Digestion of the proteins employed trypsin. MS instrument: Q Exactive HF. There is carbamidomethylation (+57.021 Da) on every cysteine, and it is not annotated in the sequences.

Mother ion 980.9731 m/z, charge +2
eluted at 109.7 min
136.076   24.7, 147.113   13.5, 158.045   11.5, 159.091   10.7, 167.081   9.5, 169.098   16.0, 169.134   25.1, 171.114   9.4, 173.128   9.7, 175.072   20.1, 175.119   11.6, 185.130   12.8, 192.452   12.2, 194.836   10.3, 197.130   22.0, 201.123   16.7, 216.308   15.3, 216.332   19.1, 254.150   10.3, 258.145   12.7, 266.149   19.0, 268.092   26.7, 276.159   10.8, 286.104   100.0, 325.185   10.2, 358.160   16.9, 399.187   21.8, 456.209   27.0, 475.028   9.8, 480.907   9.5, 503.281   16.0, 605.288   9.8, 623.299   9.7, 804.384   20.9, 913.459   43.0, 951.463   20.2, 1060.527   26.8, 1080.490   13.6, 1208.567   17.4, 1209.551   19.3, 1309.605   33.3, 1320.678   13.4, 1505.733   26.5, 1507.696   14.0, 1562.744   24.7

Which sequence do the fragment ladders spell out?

Precursor at m/z 980.9731 and 2+, hence neutral mass 1959.932 Da.

Starting from water plus a proton (19.018), the y series reads from the C-terminus:
y1 147.113: +128.095 = K
y2 276.159: +129.046 = E
y4 503.281: +227.122 = a gap consistent with A + R, or L/I + N, or Q + V
y6 804.384: +301.103 = a gap consistent with D + W
y7 951.463: +147.079 = F
y8 1080.490: +129.027 = E
y9 1208.567: +128.077 = Q
y10 1309.605: +101.038 = T
y12 1505.733: +196.128 = a gap consistent with P + V
y13 1562.744: +57.011 = G
From the final y ion to the full peptide (MH+): 398.19 = a stretch of undetermined residues

b fragments, read from the N-terminus, starting with one proton (1.007):
b1 158.045: +157.038 = E with the terminal +27.99
b2 286.104: +128.059 = Q
b3 399.187: +113.083 = L/I
b4 456.209: +57.022 = G

The steps fix (+27.99)-EQLG<196.128>TQEF<301.103><227.122>EK, where a mass stands for residues that they leave open. L = Leu or Ile.

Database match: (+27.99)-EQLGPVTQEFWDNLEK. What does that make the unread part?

Gap 196.128 -> PV (196.121)
Gap 301.103 -> WD (301.106)
Gap 227.122 -> NL (227.127)
Whole peptide: calculated 1959.921 Da, measured 1959.932.

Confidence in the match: good
Peak identities:
  147.113 y1
  158.045 b1
  159.091 immonium W
  169.134 internal PV-CO
  171.114 internal LG
  173.128 internal VT-CO
  197.130 internal PV
  201.123 internal VT
  254.150 internal GPV
  258.145 y2-H2O
  268.092 b2-H2O
  276.159 y2
  286.104 b2
  399.187 b3
  456.209 b4
  503.281 y4
  804.384 y6
  951.463 y7
  1080.490 y8
  1208.567 y9
  1309.605 y10
  1505.733 y12
  1562.744 y13